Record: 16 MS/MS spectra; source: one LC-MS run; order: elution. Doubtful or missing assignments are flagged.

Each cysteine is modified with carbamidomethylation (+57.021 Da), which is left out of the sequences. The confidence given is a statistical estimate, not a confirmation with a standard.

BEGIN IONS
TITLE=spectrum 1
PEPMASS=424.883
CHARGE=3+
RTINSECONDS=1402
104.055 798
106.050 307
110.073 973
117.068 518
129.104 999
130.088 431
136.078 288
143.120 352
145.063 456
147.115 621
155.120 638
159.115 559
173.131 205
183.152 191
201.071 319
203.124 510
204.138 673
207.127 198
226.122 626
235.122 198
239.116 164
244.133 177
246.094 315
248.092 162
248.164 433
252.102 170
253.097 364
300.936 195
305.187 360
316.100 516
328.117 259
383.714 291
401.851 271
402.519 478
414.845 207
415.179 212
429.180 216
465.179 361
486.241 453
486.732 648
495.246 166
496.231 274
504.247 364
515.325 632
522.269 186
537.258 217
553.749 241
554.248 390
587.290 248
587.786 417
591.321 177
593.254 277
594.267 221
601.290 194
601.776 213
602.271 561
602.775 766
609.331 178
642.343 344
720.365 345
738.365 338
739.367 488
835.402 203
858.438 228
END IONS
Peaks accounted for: no ion series assigned
Interpretation: no confident match

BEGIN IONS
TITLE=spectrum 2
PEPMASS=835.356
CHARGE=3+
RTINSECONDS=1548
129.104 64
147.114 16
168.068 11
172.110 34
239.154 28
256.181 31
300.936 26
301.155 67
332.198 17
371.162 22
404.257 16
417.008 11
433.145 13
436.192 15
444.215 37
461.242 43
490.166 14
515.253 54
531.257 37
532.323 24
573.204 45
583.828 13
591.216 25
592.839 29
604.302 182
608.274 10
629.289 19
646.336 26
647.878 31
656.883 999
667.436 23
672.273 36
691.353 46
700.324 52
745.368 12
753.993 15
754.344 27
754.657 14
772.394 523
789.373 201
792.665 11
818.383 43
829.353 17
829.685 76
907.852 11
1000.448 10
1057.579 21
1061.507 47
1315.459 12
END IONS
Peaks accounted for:
- y_1, 147.114
- y_6, 691.353
- y_10, 1061.507
- y_10++, 531.257
- p-H2O+++, 829.353
Interpretation: EDTCETCHGN(-17.03)GAKPGTDPVTCSK
Match probability: 30%
Other possibilities: none

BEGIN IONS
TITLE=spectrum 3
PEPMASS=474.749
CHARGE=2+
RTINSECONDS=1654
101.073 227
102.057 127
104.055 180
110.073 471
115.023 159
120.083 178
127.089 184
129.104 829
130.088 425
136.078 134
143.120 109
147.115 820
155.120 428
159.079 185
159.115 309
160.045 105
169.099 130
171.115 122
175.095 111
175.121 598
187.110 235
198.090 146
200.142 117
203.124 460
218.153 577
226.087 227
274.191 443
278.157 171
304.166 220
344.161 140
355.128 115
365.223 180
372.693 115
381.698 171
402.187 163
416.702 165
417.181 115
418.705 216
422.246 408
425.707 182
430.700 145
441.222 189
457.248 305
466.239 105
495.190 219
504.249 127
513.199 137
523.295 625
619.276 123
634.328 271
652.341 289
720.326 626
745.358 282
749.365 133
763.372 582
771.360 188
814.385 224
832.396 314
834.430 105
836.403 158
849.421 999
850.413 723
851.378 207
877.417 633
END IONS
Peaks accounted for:
- y_1, 147.115
- y_2, 218.153
- y_3, 365.223
- y_4, 422.246
- y_5, 523.295
- y_6, 634.328
- y_7++, 381.698
- y_8, 849.421
- b_2, 187.110
- y_1-H2O, 129.104
- y_1-NH3, 130.088
- y_2-H2O, 200.142
- y_7-NH3, 745.358
- y_7-H2O++, 372.693
- y_8-NH3, 832.396
- y_8-NH3++, 416.702
- b_2-H2O, 169.099
- a_2, 159.115
- p-NH3++, 466.239
- int(E(-18.01)TGF), 417.181
- immonium Q, 101.073
- immonium F, 120.083
Interpretation: VSQE(-18.01)TGFAK
Match probability: 45%
Other possibilities: VS(-18.01)QETGFAK 40%

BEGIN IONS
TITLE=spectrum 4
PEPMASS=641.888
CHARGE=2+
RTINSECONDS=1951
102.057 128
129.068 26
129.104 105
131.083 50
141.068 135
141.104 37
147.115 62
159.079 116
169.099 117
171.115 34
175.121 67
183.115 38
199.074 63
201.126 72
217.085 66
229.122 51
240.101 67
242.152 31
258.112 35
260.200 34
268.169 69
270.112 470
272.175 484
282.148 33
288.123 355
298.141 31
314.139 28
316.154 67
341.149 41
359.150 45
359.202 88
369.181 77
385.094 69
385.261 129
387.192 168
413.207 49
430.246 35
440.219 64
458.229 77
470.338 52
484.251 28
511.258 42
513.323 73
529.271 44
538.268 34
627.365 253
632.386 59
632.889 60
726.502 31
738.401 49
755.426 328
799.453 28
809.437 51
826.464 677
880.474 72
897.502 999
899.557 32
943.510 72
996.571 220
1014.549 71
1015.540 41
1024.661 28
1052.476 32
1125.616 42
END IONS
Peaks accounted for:
- y_1, 147.115
- y_2, 260.200
- y_4, 470.338
- y_6, 726.502
- y_9, 1024.661
- b_2, 258.112
- y_1-H2O, 129.104
- b_2-H2O, 240.101
- b_5-H2O, 538.268
- a_1, 102.057
- p-H2O++, 632.386
- p-H2O++ M+1, 632.889
Interpretation: EQANIQKPLLK selected as M+1
Match probability: 30%
Other possibilities: none

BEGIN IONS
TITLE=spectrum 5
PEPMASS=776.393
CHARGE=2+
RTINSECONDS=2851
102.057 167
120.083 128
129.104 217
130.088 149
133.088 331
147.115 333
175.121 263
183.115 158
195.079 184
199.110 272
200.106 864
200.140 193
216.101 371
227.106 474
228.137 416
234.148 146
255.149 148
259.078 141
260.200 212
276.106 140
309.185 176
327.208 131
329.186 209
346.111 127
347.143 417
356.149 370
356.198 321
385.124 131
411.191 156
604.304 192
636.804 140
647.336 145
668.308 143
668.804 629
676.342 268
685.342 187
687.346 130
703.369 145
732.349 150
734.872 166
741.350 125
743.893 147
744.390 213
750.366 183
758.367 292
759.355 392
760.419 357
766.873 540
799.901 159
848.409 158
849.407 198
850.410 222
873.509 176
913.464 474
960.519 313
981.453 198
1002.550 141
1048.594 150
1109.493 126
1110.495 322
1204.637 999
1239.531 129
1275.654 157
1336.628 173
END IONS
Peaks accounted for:
- y_1, 147.115
- y_6, 604.304
- y_7, 703.369
- y_10, 960.519
- y_12, 1204.637
- y_13++, 676.342
- b_2, 200.106
- b_3, 347.143
- b_8, 848.409
- y_1-H2O, 129.104
- y_1-NH3, 130.088
- p-CH4SO++, 743.893
- immonium E, 102.057
- immonium F, 120.083
- p-CH4SO++ M+1, 744.390
- b_8 M+1, 849.407
Interpretation: AQM(+15.99)PFGSIVAEAGEK selected as M+1
Match probability: 75%
Other possibilities: none

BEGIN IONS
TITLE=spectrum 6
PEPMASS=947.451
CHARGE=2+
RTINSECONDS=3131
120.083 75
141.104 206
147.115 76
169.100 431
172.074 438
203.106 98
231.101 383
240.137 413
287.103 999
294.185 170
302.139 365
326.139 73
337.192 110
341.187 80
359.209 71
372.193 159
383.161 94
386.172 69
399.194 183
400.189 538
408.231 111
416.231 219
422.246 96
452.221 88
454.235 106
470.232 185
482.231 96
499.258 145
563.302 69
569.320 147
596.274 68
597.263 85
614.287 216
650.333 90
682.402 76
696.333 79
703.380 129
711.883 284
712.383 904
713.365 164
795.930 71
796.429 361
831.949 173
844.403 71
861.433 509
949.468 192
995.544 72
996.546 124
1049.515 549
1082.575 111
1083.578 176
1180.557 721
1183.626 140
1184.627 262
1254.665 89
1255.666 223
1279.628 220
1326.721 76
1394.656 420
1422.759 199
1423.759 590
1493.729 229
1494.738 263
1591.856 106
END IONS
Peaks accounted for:
- y_3, 359.209
- y_4, 416.231
- y_5, 563.302
- y_6, 650.333
- y_8, 861.433
- y_10, 1049.515
- y_11, 1180.557
- y_12, 1279.628
- y_13, 1394.656
- y_14, 1493.729
- b_2, 172.074
- b_3, 287.103
- b_4, 400.189
- b_5, 499.258
- b_6, 614.287
- b_8, 844.403
- b_4-NH3, 383.161
- b_5-NH3, 482.231
- b_6-H2O, 596.274
- b_6-NH3, 597.263
- b_7-NH3, 696.333
- a_4, 372.193
- int(SPNS), 386.172
- immonium F, 120.083
- y_14 M+1, 1494.738
Interpretation: NGDIVDVMTSPNSFGPSR selected as M+1
Match probability: 90%
Other possibilities: none
Modified residues: none; Monoisotopic mass: 1891.8734 Da

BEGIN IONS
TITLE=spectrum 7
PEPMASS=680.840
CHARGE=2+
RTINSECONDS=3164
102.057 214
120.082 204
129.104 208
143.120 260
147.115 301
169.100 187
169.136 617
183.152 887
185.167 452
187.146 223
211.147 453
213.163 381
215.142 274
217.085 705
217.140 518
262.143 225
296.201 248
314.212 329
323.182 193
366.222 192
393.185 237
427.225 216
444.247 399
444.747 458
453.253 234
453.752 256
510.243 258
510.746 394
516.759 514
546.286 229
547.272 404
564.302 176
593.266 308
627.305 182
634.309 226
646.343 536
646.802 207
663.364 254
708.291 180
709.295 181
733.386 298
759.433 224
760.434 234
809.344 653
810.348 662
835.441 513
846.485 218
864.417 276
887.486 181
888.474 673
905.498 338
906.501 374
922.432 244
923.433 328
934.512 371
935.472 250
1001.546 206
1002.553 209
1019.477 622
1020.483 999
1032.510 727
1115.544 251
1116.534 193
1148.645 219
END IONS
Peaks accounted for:
- y_1, 147.115
- y_9, 1115.544
- a_2, 217.140
Interpretation: LMDAVDYYLEK selected as M+1
Match probability: 30%
Other possibilities: none

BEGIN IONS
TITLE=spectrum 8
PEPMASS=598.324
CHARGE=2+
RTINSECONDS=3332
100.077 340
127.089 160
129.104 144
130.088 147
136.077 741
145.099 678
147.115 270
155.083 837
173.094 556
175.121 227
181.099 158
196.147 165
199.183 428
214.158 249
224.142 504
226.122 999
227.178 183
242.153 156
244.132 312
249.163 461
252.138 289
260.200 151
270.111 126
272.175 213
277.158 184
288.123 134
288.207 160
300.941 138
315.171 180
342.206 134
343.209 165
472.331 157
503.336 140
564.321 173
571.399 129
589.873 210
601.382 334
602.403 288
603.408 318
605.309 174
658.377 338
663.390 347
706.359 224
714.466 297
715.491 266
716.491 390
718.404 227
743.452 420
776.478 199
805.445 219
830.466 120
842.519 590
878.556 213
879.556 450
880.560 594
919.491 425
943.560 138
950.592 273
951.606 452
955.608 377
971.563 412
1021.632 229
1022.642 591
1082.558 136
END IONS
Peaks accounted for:
- y_1, 175.121
- y_2, 288.207
- y_4, 564.321
- y_5, 663.390
- y_6, 776.478
- b_3, 288.123
- b_3-H2O, 270.111
Interpretation: ASEMIVFEIR selected as M+1
Match probability: 90%
Other possibilities: IYNSPWFLR 5%
Modified residues: none; Monoisotopic mass: 1193.6114 Da

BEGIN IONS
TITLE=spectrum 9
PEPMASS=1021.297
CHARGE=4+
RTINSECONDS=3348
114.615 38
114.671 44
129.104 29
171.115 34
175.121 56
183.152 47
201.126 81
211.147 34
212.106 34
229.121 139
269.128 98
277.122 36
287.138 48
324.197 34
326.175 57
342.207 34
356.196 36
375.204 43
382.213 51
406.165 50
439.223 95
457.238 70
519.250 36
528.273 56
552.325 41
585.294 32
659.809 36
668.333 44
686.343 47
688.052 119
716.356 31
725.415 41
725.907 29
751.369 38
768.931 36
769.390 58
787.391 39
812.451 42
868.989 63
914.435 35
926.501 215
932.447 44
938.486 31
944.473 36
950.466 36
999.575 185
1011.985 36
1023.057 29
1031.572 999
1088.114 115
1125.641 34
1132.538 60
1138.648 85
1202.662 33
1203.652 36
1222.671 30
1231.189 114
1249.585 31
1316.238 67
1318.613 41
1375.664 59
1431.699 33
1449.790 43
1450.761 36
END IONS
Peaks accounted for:
- y_1, 175.121
- y_6, 716.356
- y_8, 926.501
- y_10, 1125.641
- y_13++, 725.415
- y_14++, 768.931
- y_15++, 812.451
- y_16++, 868.989
- y_19++, 1031.572
- y_19+++, 688.052
- y_20++, 1088.114
- y_21++, 1138.648
- y_22++, 1202.662
- y_23++, 1231.189
- y_25++, 1316.238
- b_2, 229.121
- b_3, 342.207
- b_4, 457.238
- b_5, 528.273
- b_6, 585.294
- b_7, 686.343
- b_8, 787.391
- b_9, 950.466
- b_12, 1249.585
- y_19-CH4SO++, 999.575
- y_19-NH3++, 1023.057
- y_23-NH3++, 1222.671
- b_3-H2O, 324.197
- b_4-H2O, 439.223
- b_7-H2O, 668.333
- b_8-H2O, 769.390
- b_9-H2O, 932.447
- b_13-H2O, 1318.613
- b_14-H2O, 1431.699
- a_2, 201.126
- int(IG), 171.115
- int(IP-CO), 183.152
- int(IP), 211.147
- int(PN), 212.106
- int(GQT-H2O), 269.128
- int(GQT), 287.138
- int(PID), 326.175
- int(GLGQ), 356.196
Interpretation: EVLDAGTTYGNQSIGLGQTIPIDLSSPNIAKPISM(+15.99)GHLR selected as M+2
Match probability: 98%
Other possibilities: none
Modified residues: oxidation on M35; Monoisotopic mass: 4079.0997 Da

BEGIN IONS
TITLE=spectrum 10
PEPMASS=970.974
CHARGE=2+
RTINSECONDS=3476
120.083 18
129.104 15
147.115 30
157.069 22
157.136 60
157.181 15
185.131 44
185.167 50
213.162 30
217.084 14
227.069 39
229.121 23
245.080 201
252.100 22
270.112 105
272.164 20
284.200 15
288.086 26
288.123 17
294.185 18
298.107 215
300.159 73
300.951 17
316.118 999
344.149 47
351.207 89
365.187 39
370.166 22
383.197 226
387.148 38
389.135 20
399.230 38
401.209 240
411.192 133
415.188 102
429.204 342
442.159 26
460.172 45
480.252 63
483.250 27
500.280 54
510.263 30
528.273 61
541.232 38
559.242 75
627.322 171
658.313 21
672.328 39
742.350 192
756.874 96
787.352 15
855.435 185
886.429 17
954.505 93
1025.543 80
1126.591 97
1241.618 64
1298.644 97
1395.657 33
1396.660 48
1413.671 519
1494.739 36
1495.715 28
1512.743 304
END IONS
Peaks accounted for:
- y_1, 147.115
- y_2, 294.185
- y_3, 351.207
- y_4, 480.252
- y_5, 627.322
- y_6, 742.350
- y_7, 855.435
- y_8, 954.505
- y_9, 1025.543
- y_10, 1126.591
- y_11, 1241.618
- y_12, 1298.644
- y_13, 1413.671
- y_14, 1512.743
- y_14++, 756.874
- b_2, 245.080
- b_3, 316.118
- b_4, 429.204
- b_5, 528.273
- y_1-H2O, 129.104
- y_13-H2O, 1395.657
- y_14-H2O, 1494.739
- y_14-NH3, 1495.715
- b_2-H2O, 227.069
- b_3-H2O, 298.107
- b_4-H2O, 411.192
- b_5-H2O, 510.263
- a_2, 217.084
- a_3, 288.123
- a_4, 401.209
- a_5, 500.280
- int(AI-CO), 157.136
- int(AI), 185.131
- int(IV-CO), 185.167
- int(IV), 213.162
- int(ID), 229.121
- int(TAV), 272.164
- int(AIV), 284.200
- int(N(+0.98)GD), 288.086
- int(DAI), 300.159
- int(N(+0.98)GDT), 389.135
- int(DAIV), 399.230
- immonium F, 120.083
- y_13-H2O M+1, 1396.660
Interpretation: EDAIVN(+0.98)GDTAVIDFEGFK
Match probability: 99%
Other possibilities: none
Modified residues: deamidation on N6; Monoisotopic mass: 1939.9051 Da

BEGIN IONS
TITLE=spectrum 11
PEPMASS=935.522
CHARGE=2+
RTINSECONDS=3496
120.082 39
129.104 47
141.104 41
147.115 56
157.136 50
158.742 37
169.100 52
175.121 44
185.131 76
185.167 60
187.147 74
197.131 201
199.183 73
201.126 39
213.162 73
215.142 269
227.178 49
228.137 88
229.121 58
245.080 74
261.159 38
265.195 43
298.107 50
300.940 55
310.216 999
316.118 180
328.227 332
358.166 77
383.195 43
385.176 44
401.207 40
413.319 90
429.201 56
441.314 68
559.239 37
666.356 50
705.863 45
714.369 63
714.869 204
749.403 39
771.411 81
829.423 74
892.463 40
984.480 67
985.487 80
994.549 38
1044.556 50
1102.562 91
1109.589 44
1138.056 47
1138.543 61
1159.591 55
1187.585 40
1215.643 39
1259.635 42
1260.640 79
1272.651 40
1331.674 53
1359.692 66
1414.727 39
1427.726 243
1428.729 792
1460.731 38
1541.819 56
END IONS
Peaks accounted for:
- y_1, 147.115
- y_6, 666.356
- y_7, 829.423
- y_11, 1259.635
- y_13, 1427.726
- y_13++, 714.369
- b_2, 215.142
- b_3, 328.227
- b_4, 441.314
- y_1-H2O, 129.104
- b_2-H2O, 197.131
- b_3-H2O, 310.216
- a_2, 187.147
- a_4, 413.319
- int(PATD), 385.176
- y_13++ M+1, 714.869
- y_11 M+1, 1260.640
- y_13 M+1, 1428.729
Interpretation: ITILPATDTIYTSSMLK selected as M+2
Match probability: 90%
Other possibilities: none
Modified residues: none; Monoisotopic mass: 1867.0013 Da

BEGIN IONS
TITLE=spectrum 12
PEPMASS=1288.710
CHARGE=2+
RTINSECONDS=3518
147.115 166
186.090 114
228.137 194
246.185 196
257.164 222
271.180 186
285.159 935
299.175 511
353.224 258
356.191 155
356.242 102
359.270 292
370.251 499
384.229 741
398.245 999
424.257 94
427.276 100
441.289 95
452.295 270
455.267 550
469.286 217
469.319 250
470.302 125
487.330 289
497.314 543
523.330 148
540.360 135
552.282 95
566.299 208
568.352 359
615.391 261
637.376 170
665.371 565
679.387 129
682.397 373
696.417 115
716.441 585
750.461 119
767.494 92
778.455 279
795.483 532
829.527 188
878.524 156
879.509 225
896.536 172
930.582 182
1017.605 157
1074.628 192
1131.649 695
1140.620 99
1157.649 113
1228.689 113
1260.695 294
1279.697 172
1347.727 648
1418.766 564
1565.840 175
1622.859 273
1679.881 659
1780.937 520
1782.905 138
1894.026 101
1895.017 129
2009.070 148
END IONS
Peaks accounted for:
- y_1, 147.115
- y_2, 246.185
- y_3, 359.270
- y_4, 487.330
- y_5, 615.391
- y_6, 716.441
- y_7, 829.527
- y_8, 930.582
- y_9, 1017.605
- y_10, 1074.628
- y_11, 1131.649
- y_12, 1260.695
- y_13, 1347.727
- y_14, 1418.766
- y_15, 1565.840
- y_16, 1622.859
- y_17, 1679.881
- y_18, 1780.937
- y_19, 1894.026
- b_3, 228.137
- b_4, 299.175
- b_5, 398.245
- b_6, 497.314
- b_7, 568.352
- b_8, 682.397
- b_9, 795.483
- b_10, 896.536
- b_13, 1157.649
- b_14, 1228.689
- y_4-H2O, 469.319
- y_4-NH3, 470.302
- b_8-NH3, 665.371
- b_9-NH3, 778.455
- b_10-H2O, 878.524
- b_10-NH3, 879.509
- b_13-NH3, 1140.620
- a_4, 271.180
- a_5, 370.251
- a_7, 540.360
- p-NH3++, 1279.697
- int(AN), 186.090
- int(VAN), 285.159
- int(VVAN), 384.229
- int(QQLV), 469.286
- y_19 M+1, 1895.017
Interpretation: IGGAVVANLTGGFASEGGSTLTQQLVK selected as M+1
Match probability: 99%
Other possibilities: none
Modified residues: none; Monoisotopic mass: 2574.3653 Da

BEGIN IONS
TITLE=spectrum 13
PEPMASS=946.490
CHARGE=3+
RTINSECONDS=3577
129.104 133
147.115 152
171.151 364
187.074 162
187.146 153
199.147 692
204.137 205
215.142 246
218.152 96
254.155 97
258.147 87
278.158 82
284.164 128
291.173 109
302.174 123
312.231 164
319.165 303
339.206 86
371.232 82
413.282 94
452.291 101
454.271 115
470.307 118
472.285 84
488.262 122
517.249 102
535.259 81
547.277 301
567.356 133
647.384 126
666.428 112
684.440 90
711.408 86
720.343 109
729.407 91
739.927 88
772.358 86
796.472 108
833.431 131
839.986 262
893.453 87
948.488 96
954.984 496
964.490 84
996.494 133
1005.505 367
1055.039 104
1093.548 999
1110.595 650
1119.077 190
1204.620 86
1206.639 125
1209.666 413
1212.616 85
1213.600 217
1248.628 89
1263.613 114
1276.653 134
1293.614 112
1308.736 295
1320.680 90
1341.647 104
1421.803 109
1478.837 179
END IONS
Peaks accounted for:
- y_1, 147.115
- y_2, 278.158
- y_5, 535.259
- y_7, 720.343
- y_8, 833.431
- y_9, 996.494
- y_10, 1093.548
- y_10++, 547.277
- y_11, 1206.639
- y_21++, 1204.620
- y_23++, 1276.653
- b_2, 187.074
- b_8, 772.358
- y_1-H2O, 129.104
- y_5-H2O, 517.249
- a_3, 258.147
Interpretation: ADVGSENVMYIHTTLIPYLNAAGEMK
Match probability: 90%
Other possibilities: none
Modified residues: none; Monoisotopic mass: 2836.3776 Da

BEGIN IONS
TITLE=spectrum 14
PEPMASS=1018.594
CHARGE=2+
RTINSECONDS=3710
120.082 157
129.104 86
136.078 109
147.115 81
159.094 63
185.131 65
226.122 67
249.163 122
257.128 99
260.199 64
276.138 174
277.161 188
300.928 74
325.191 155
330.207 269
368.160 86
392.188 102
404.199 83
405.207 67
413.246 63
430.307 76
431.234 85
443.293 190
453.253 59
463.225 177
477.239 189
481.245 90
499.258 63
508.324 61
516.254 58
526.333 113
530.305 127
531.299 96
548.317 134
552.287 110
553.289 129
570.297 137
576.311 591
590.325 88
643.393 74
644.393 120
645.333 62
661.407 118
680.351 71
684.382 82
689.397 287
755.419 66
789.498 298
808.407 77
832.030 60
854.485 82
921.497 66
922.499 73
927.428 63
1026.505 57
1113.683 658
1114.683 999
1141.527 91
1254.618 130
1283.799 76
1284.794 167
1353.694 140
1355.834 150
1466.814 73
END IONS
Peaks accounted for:
- y_1, 147.115
- y_2, 260.199
- y_4, 430.307
- y_7, 789.498
- y_10, 1113.683
- y_12, 1283.799
- b_2, 277.161
- b_4, 552.287
- b_5, 680.351
- b_7, 808.407
- b_8, 921.497
- y_1-H2O, 129.104
- a_2, 249.163
- int(QAG), 257.128
- int(PQV), 325.191
- int(FQQ), 404.199
- int(PYVA), 431.234
- int(PYVAV), 530.305
- int(PYVAVL), 643.393
- int(PQVPYV), 684.382
- immonium F, 120.082
- immonium Y, 136.078
- b_4 M+1, 553.289
- int(PYVAVL) M+1, 644.393
- b_8 M+1, 922.499
- y_10 M+1, 1114.683
- y_12 M+1, 1284.794
Interpretation: YLFQQAGIPQVPYVAVLK selected as M+2
Match probability: 90%
Other possibilities: none
Modified residues: none; Monoisotopic mass: 2033.1350 Da

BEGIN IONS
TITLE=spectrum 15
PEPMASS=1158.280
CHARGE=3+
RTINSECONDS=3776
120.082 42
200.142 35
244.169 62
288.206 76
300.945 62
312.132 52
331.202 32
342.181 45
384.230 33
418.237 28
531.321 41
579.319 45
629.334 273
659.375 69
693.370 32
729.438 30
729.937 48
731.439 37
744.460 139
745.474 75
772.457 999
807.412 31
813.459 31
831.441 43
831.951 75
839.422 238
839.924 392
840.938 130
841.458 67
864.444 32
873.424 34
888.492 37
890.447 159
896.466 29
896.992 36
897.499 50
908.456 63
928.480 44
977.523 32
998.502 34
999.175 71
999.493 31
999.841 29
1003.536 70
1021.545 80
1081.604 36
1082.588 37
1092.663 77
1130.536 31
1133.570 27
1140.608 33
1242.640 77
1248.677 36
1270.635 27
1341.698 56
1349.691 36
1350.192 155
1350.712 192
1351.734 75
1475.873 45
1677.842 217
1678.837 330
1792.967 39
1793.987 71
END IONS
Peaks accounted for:
- y_2, 244.169
- y_3, 331.202
- y_4, 418.237
- y_5, 531.321
- y_7, 731.439
- y_15, 1677.842
- y_15++, 839.422
- y_25++, 1350.192
- b_6, 659.375
- b_7, 772.457
- b_10, 1081.604
- b_16++, 840.938
- b_17, 1793.987
- b_17++, 897.499
- b_16-H2O++, 831.951
- b_17-H2O++, 888.492
- a_7, 744.460
- int(PPDGLV), 579.319
- immonium F, 120.082
- y_15++ M+1, 839.924
- y_15 M+1, 1678.837
Interpretation: RGNFALIPPDGLVN(+0.98)NTIPGFENCELSILSSPK selected as M+2
Match probability: 55%
Other possibilities: RGNFALIPPDGLVNN(+0.98)TIPGFENCELSILSSPK selected as M+2 35%

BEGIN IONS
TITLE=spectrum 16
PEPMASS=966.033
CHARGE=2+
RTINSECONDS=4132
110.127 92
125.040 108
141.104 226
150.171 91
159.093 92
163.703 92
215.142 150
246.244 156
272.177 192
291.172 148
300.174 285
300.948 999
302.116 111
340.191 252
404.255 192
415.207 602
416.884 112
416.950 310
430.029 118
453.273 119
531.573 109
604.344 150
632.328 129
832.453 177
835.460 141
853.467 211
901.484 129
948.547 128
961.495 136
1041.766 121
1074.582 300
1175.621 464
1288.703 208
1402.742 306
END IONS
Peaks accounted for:
- y_3, 291.172
- y_4, 404.255
- y_6, 604.344
- y_8, 832.453
- y_9, 961.495
- y_10, 1074.582
- y_11, 1175.621
- y_12, 1288.703
- y_13, 1402.742
- b_2, 300.174
- b_3, 415.207
- a_2, 272.177
- immonium W, 159.093
Interpretation: LWDLNLTLEEVAELGSK selected as M+1
Match probability: 99%
Other possibilities: none
Modified residues: none; Monoisotopic mass: 1929.0095 Da

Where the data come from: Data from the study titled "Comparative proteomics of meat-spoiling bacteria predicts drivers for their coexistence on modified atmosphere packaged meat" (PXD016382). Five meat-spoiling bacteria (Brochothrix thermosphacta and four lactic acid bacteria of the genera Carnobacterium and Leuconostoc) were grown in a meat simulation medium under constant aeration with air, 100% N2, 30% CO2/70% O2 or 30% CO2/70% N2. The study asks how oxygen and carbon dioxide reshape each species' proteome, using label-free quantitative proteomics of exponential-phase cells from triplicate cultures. The digest was prepared with trypsin. Instrument: Q Exactive HF-X (fragmentation by HCD).